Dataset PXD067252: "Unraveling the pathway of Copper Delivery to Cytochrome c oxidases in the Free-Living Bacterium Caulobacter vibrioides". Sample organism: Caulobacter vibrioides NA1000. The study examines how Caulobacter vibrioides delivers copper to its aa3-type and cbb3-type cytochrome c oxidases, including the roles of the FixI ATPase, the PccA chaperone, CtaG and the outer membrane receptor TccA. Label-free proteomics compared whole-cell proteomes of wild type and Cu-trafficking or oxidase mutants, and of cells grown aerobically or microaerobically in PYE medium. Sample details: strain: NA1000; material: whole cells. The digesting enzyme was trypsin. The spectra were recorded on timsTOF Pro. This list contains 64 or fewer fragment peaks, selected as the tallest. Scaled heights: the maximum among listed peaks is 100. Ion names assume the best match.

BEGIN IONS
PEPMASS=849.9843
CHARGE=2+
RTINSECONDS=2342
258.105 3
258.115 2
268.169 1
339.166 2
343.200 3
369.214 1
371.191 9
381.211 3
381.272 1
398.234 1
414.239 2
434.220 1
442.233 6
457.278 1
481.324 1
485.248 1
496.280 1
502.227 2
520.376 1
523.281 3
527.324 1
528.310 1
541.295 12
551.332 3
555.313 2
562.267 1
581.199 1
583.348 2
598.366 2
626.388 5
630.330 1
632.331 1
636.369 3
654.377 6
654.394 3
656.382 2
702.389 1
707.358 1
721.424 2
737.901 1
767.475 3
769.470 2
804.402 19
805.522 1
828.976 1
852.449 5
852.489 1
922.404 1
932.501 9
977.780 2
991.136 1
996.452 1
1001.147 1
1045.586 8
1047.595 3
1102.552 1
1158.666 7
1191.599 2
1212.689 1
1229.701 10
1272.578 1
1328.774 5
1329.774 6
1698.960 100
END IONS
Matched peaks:
- y6+, 707.358
- y7+ +P, 804.402
- y8+ +K, 932.501
- y9+ +I, 1045.586
- y10+ +L, 1158.666
- y11+ +A, 1229.701
- y12+ +V, 1328.774
- y13++ +L, 721.424
- b3+ +GAE, 258.105
- b4+ +L, 371.191
- b6+ +VA, 541.295
- b7+ +L, 654.377
- b8+ +I, 767.475
- y5-NH3+, 562.267
- y11-NH3+, 1212.689
- y12-NH3++, 656.382
- b6-H2O+, 523.281
- b7-H2O+, 636.369
- a4+, 343.200
- a7+, 626.388
- p+, 1698.960
- internal-PQFE, 502.227
- y12+ isotope, 1329.774
Sequence: GAELVALIKPQFEAGR
Assignment confidence: confident
Lower-ranked matches: -
Mods: none
Theoretical neutral mass: 1697.9465 Da
Bonds covered: 8 of 15
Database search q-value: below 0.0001
Measured neutral mass: 1697.954 Da